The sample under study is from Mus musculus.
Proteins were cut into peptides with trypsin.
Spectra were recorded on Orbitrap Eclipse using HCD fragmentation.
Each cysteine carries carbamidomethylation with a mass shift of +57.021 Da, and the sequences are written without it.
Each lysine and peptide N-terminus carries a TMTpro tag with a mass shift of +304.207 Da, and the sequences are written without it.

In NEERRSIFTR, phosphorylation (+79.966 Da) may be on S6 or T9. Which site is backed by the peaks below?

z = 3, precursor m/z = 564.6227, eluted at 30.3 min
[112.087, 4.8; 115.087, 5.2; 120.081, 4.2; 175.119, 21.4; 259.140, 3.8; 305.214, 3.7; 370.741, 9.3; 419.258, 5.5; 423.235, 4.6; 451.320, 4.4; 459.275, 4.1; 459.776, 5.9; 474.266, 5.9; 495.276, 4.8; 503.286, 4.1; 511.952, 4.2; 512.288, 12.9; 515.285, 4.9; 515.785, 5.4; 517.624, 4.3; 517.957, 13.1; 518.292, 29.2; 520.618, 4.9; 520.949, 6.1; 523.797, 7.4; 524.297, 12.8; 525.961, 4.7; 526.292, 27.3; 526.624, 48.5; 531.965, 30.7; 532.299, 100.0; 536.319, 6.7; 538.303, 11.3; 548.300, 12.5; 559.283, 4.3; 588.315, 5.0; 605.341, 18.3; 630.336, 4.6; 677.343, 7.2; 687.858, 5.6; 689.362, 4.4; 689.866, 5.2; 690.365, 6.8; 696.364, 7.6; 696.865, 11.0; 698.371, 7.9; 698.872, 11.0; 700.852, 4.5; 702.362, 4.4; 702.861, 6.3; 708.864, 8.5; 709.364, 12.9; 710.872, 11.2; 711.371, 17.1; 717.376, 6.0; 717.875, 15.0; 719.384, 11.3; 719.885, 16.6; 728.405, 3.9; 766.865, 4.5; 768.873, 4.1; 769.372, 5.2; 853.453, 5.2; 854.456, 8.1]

Putting the modification on S6 matches y3 at 423.235 and y4 at 536.319; putting it on T9 does not. S6 is the site: NEERRS[Phospho]IFTR.

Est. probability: 98%
Labelled peaks:
175.119 → y1
423.235 → y3
536.319 → y4
419.258 → b1
548.300 → b2
677.343 → b3
495.276 → b5^2
259.140 → y2-NH3
605.341 → y5-H3PO4
459.275 → y7-H3PO4^2
523.797 → y8-H3PO4^2
588.315 → y9-H3PO4^2
531.965 → parent-H3PO4^3
112.087 → Imm-R-NH3
120.081 → Imm-F
305.214 → intact tag